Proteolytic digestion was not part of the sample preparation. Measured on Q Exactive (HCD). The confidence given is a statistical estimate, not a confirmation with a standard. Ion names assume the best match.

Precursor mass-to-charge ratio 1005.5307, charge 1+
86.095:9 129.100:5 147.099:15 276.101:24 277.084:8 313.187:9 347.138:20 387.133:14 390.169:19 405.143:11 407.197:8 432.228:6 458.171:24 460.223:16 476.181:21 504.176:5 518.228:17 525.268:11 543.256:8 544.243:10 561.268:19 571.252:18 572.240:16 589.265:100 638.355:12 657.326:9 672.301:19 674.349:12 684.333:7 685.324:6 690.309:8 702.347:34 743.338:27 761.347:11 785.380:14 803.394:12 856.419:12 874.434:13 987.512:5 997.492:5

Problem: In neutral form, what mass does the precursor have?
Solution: 1004.523 Da. Working: subtract the proton mass 1.00728 from the m/z, then multiply by 1.

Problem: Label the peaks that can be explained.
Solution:
  390.169 b3
  518.228 b4
  589.265 b5
  702.347 b6
  803.394 b7
  874.434 b8
  525.268 b5-CH4SO
  571.252 b5-H2O
  572.240 b5-NH3
  638.355 b6-CH4SO
  684.333 b6-H2O
  685.324 b6-NH3
  785.380 b7-H2O
  856.419 b8-H2O
  561.268 a5
  674.349 a6
  987.512 prec-H2O
  276.101 M(+15.99)Q internal
  277.084 EM(+15.99) internal
  313.187 QAI internal
  347.138 M(+15.99)QA internal
  387.133 EM(+15.99)Q-H2O internal
  405.143 EM(+15.99)Q internal
  460.223 M(+15.99)QAI internal
  476.181 EM(+15.99)QA internal
  86.095 immonium L/I

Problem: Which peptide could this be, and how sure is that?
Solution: IEM(+15.99)QAITAL (confidence 99%)

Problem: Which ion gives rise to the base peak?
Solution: Identity of m/z 589.265: b5 - the first 5 residues (IEMQA), charge 1+.

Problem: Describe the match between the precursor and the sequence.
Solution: The error is +2.2 ppm relative to the theoretical m/z of 1005.5285.